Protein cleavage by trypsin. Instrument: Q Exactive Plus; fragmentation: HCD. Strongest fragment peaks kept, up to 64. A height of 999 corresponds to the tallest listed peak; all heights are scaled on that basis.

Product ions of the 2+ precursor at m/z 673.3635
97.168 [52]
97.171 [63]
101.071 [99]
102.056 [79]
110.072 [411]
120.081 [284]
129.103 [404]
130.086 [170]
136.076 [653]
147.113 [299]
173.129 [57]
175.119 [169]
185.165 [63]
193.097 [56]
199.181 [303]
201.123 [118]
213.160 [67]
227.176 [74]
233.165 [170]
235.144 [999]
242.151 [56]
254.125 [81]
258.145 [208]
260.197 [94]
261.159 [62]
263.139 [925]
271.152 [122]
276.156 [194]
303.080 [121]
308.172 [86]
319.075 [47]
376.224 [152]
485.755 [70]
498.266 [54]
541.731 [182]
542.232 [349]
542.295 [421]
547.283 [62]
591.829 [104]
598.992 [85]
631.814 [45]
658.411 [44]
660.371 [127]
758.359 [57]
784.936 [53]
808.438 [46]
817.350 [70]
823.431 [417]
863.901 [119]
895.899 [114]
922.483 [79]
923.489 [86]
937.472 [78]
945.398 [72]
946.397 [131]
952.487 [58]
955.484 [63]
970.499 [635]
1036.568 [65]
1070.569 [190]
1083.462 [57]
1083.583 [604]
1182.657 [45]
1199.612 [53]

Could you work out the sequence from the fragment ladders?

Neutral mass 1344.712 Da (precursor m/z 673.3635, 2+).

y series, C-terminal end first, starting from the mass of water plus a proton (19.018):
y1 147.113: +128.095 = K
y2 276.156: +129.043 = E
y4 547.283: +271.127 = a gap (could be D + R, in either order)
y5 660.371: +113.088 = L/I
y6 823.431: +163.060 = Y
y7 970.499: +147.068 = F
y8 1083.583: +113.084 = L/I
y9 1182.657: +99.074 = V
MH+ exceeds the last y ion by 163.06, corresponding to Y

The b-ion series, read from the N-terminus, with a start of 1.007 (one proton):
b2 263.139: +262.132 = a gap (could be V + Y, in either order)
b3 376.224: +113.085 = L/I
b 1070.569: +694.345 = residues not identified by this step
b 1199.612: +129.043 = E
Whole peptide (MH+, less water) minus the last b ion: 128.10 = K

Result: YVLFYL[gap 271.127]EK, incomplete where a mass is shown. L = Leu or Ile.

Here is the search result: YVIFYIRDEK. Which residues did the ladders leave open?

271.127 Da is RD, whose residues add up to 271.128.
The whole peptide comes to 1344.708 Da, against 1344.712 measured.

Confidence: 0.99
Assigned peaks:
147.113 y1
276.156 y2
547.283 y4
660.371 y5
823.431 y6
970.499 y7
485.755 y7^2
1083.583 y8
542.295 y8^2
1182.657 y9
591.829 y9^2
263.139 b2
376.224 b3
1070.569 b8
1199.612 b9
129.103 y1-H2O
130.086 y1-NH3
258.145 y2-H2O
952.487 y7-H2O
235.144 a2
185.165 int VI-CO
213.160 int VI
233.165 int IF-CO
261.159 int IF
102.056 immonium E
120.081 immonium F
136.076 immonium Y